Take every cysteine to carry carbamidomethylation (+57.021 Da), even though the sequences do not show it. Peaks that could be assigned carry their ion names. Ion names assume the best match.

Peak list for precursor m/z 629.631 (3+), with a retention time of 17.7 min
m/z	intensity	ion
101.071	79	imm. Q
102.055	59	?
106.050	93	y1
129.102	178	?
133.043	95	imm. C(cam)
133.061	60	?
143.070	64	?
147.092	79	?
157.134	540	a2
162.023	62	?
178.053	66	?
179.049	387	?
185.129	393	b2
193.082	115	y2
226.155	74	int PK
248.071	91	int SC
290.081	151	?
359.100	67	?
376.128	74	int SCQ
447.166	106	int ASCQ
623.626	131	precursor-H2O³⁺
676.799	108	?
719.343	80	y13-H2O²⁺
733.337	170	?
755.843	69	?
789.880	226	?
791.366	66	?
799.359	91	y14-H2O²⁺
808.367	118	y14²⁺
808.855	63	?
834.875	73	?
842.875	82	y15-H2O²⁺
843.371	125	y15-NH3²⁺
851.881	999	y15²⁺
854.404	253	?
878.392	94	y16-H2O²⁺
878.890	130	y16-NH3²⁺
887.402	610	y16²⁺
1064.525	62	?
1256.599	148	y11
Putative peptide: LASCQAPKTFKSCSQSS
Estimated probability: 90%
Mods: only the fixed ones
Explained intensity: 65%
Species: Homo sapiens
Measured neutral mass: 1885.871 Da
Order not fixed by the main ion series: C4-A6, P7-Q15

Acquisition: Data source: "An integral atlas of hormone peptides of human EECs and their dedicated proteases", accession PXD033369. The sample was prepared from Homo sapiens. The sample: genotype: wild type. The peptides were measured without protease digestion. The instrument in this experiment was Orbitrap Exploris 480.